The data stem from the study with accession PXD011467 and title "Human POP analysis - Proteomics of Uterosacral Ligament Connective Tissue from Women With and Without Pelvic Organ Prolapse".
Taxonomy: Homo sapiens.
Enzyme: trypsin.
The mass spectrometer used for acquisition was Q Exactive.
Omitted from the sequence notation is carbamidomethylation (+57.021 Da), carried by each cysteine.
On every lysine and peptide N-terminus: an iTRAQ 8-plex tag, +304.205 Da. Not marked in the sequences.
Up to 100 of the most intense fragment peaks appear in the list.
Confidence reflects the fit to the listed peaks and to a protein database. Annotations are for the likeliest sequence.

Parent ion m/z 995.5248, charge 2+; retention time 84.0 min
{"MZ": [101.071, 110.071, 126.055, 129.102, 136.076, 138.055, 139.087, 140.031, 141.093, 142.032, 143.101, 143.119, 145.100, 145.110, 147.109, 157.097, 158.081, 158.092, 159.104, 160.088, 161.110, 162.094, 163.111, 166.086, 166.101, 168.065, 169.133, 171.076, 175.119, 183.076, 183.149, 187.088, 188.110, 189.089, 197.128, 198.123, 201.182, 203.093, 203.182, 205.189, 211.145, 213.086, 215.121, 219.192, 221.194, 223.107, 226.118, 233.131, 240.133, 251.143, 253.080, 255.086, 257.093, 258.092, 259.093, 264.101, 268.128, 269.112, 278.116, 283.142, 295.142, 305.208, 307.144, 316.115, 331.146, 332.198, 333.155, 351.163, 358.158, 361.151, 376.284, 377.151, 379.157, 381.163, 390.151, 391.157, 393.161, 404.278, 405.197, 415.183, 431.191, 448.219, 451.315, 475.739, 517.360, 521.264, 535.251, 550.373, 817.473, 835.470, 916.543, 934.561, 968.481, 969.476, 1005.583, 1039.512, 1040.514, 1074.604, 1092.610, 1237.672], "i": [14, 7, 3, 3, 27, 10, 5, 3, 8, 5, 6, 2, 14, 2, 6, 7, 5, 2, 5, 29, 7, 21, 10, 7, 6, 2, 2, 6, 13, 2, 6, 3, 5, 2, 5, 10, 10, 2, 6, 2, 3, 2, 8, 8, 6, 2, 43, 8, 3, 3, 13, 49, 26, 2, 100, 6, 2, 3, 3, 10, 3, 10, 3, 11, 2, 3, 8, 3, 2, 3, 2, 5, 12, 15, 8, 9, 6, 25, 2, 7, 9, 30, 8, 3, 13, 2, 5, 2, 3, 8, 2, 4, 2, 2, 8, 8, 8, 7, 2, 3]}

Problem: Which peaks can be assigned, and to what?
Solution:
166.086	y1
223.107	y2
351.163	y3
448.219	y4
535.251	y5
404.278	b1
517.360	b2
835.470	b6
934.561	b7
1005.583	b8
1092.610	b9
333.155	y3-H2O
431.191	y4-NH3
817.473	b6-H2O
916.543	b7-H2O
1074.604	b9-H2O
1237.672	b10-H2O
376.284	a1
101.071	immonium Q
136.076	immonium Y

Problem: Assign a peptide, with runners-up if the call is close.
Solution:
* VISSGSVASYVTSPQGF (prob. 99%)

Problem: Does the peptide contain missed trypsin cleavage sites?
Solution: None present.

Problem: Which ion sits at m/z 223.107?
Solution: The annotation at m/z 223.107 is y2, which stands for the last 2 residues (GF), charge 1+.

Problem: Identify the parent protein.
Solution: Basement membrane-specific heparan sulfate proteoglycan core protein (HSPG2, P98160), residues 168 to 184.